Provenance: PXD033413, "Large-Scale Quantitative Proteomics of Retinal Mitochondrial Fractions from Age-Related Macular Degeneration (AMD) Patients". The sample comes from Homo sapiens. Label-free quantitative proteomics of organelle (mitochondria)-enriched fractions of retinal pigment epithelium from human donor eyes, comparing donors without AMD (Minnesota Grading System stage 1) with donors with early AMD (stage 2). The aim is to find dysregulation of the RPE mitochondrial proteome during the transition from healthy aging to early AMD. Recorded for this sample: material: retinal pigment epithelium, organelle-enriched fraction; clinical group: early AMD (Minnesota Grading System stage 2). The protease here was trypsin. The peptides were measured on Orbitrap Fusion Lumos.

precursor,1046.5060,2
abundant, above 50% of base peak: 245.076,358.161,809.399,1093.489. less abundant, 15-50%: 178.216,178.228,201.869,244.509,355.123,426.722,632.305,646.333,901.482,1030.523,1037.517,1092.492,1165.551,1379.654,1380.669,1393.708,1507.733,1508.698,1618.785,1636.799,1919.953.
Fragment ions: 646.333 (y(6)), 809.399 (y(7) +Y), 1037.517 (y(9) +DL), 1165.551 (y(10) +Q), 1379.654 (y(12) +DV), 1507.733 (y(13) +Q), 245.076 (b(2) +ED), 358.161 (b(3) +L), 1618.785 (y(14)-17), 1380.669 (y(12) M+1)
Rank 1: EDLVQQDVQDLYEAGELK
Confidence: highly likely, 90%
Mods: none | Chemical formula: C90H142N22O35 | Theoretical neutral mass: 2091.0008 Da | Share of listed intensity explained: 52% | Cleavages seen: 8 of 17 | Protein: Annexin A6 (ANXA6, P08133) | Location: 174-191 | Protein's organism: Homo sapiens | Specificity: one end was not made by the enzyme | Order taken from the database: E1-D2, V4-Q5, D7-V8, D10-L11, E13-K18